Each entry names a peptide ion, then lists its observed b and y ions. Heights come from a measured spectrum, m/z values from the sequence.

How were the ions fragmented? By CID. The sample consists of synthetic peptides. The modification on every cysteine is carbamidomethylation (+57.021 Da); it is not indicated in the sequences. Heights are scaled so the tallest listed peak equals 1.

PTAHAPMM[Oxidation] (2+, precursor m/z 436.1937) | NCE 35
166.053 = 0.400 "y1", 199.108 = 0.040 "b2", 270.145 = 0.020 "b3", 288.150 = 0.030 "b6++", 297.094 = 0.110 "y2",
337.143 = 0.010 "y6++", 353.671 = 0.140 "b7++", 387.667 = 0.020 "y7++", 394.146 = 1.000 "y3", 407.204 = 0.300 "b4",
465.184 = 0.320 "y4", 478.241 = 0.720 "b5", 575.294 = 0.070 "b6", 602.242 = 0.040 "y5", 673.280 = 0.150 "y6",
706.334 = 0.670 "b7", 774.327 = 0.120 "y7"

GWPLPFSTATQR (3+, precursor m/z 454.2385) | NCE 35
244.108 = 1.000 "b2", 404.225 = 0.037 "y3", 559.304 = 0.889 "y10++", 576.310 = 0.037 "y5"

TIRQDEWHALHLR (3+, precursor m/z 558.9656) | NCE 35
175.119 = 0.076 "y1", 186.124 = 0.025 "b3++", 213.135 = 0.013 "y3++", 215.139 = 0.025 "b2", 288.203 = 0.089 "y2",
305.195 = 0.038 "y5++", 307.666 = 0.025 "b5++", 371.240 = 0.063 "b3", 372.188 = 0.038 "b6++", 373.725 = 0.316 "y6++",
425.262 = 0.291 "y3", 466.764 = 0.709 "y7++", 499.299 = 0.165 "b4", 531.286 = 0.722 "y8++", 533.757 = 0.380 "b8++",
538.346 = 0.861 "y4", 569.275 = 0.291 "b9++", 588.799 = 0.038 "y9++", 609.383 = 1.000 "y5", 614.326 = 0.443 "b5",
625.817 = 0.165 "b10++", 652.828 = 0.051 "y10++", 694.347 = 0.152 "b11++", 730.879 = 0.228 "y11++", 743.368 = 0.633 "b6",
746.442 = 0.215 "y6", 750.889 = 0.114 "b12++", 787.421 = 0.025 "y12++", 929.448 = 0.329 "b7", 932.521 = 0.405 "y7",
1066.506 = 0.013 "b8"

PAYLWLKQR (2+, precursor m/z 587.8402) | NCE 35
169.097 = 0.060 "b2", 175.119 = 0.040 "y1", 272.682 = 0.030 "y4++", 303.178 = 0.180 "y2", 332.160 = 0.420 "b3",
365.722 = 0.040 "y5++", 422.264 = 0.060 "y6++", 431.272 = 0.340 "y3", 445.245 = 0.210 "b4", 500.784 = 0.020 "b8++",
503.795 = 0.670 "y7++", 539.314 = 0.270 "y8++", 544.357 = 0.560 "y4", 631.324 = 0.200 "b5", 730.436 = 1.000 "y5",
744.408 = 0.210 "b6", 843.520 = 0.430 "y6", 872.503 = 0.080 "b7", 1000.561 = 0.070 "b8", 1006.583 = 0.270 "y7",
1077.620 = 0.070 "y8"

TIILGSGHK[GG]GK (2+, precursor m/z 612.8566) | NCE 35
204.134 = 0.030 "y2", 215.139 = 0.160 "b2", 328.223 = 0.300 "b3", 364.196 = 0.020 "y6++", 390.224 = 0.060 "b8++",
392.707 = 0.040 "y7++", 441.307 = 0.040 "b4", 446.272 = 0.060 "y3", 449.249 = 0.160 "y8++", 498.329 = 0.020 "b5",
505.791 = 1.000 "y9++", 511.293 = 0.030 "b9++", 562.333 = 0.070 "y10++", 583.331 = 0.120 "y4", 585.361 = 0.650 "b6",
640.353 = 0.110 "y5", 727.385 = 0.140 "y6", 779.441 = 0.040 "b8", 784.406 = 0.610 "y7", 897.490 = 0.270 "y8",
1010.574 = 0.160 "y9", 1021.579 = 0.070 "b9", 1078.600 = 0.070 "b10"

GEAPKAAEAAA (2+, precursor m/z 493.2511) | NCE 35
161.092 = 0.030 "y2", 187.071 = 0.040 "b2", 258.108 = 0.040 "b3", 400.219 = 0.080 "y9++", 413.209 = 0.130 "b9++",
448.727 = 1.000 "b10++", 483.256 = 0.010 "b5", 625.330 = 0.020 "b7", 728.394 = 0.070 "y8", 754.373 = 0.040 "b8",
799.431 = 0.040 "y9", 825.410 = 0.150 "b9", 896.447 = 0.010 "b10"

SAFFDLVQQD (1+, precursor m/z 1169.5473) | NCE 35
390.162 = 0.080 "y3", 489.230 = 0.050 "y4", 568.240 = 0.070 "b5", 602.314 = 0.050 "y5", 681.324 = 0.310 "b6",
717.341 = 0.060 "y6", 780.393 = 1.000 "b7", 864.410 = 0.090 "y7", 908.451 = 0.490 "b8", 1011.478 = 0.160 "y8",
1036.510 = 0.940 "b9"

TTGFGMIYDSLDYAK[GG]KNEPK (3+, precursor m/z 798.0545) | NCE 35
244.166 = 0.020 "y2", 260.124 = 0.020 "b3", 373.208 = 0.010 "y3", 407.193 = 0.060 "b4", 429.246 = 0.020 "y6++",
464.214 = 0.020 "b5", 487.251 = 0.020 "y4", 546.296 = 0.060 "y8++", 595.254 = 0.030 "b6", 603.809 = 0.030 "y9++",
615.346 = 0.040 "y5", 660.351 = 0.030 "y10++", 703.867 = 0.070 "y11++", 708.339 = 0.050 "b7", 761.381 = 0.170 "y12++",
842.912 = 0.470 "y13++", 857.484 = 0.010 "y6", 871.402 = 0.010 "b8", 889.409 = 0.020 "b15++", 899.455 = 0.370 "y14++",
928.521 = 0.010 "y7", 953.456 = 0.030 "b16++", 964.975 = 0.150 "y15++", 986.429 = 0.030 "b9", 993.485 = 0.500 "y16++",
1010.478 = 0.010 "b17++", 1067.020 = 0.610 "y17++", 1073.461 = 0.030 "b10", 1074.999 = 0.050 "b18++", 1091.584 = 0.040 "y8",
1095.530 = 1.000 "y18++", 1123.525 = 0.020 "b19++", 1146.054 = 0.010 "y19++", 1206.611 = 0.040 "y9"

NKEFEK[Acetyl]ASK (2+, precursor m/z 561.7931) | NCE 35
234.145 = 0.060 "y2", 243.145 = 0.150 "b2", 305.182 = 0.060 "y3", 372.188 = 0.230 "b3", 475.287 = 0.230 "y4",
488.740 = 0.020 "b8++", 504.772 = 0.270 "y8++", 519.256 = 0.110 "b4", 604.330 = 0.150 "y5", 648.299 = 0.130 "b5",
751.398 = 0.740 "y6", 818.404 = 0.060 "b6", 880.441 = 1.000 "y7", 889.441 = 0.090 "b7", 976.473 = 0.080 "b8"

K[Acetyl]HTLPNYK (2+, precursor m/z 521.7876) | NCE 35
261.655 = 0.040 "b4++", 308.172 = 1.000 "b2", 310.176 = 0.160 "y2", 409.219 = 0.160 "b3", 424.219 = 0.050 "y3",
436.735 = 0.190 "y7++", 448.735 = 0.020 "b7++", 619.356 = 0.010 "b5", 634.356 = 0.230 "y5", 733.399 = 0.130 "b6",
735.404 = 0.910 "y6", 872.462 = 0.070 "y7", 896.462 = 0.160 "b7"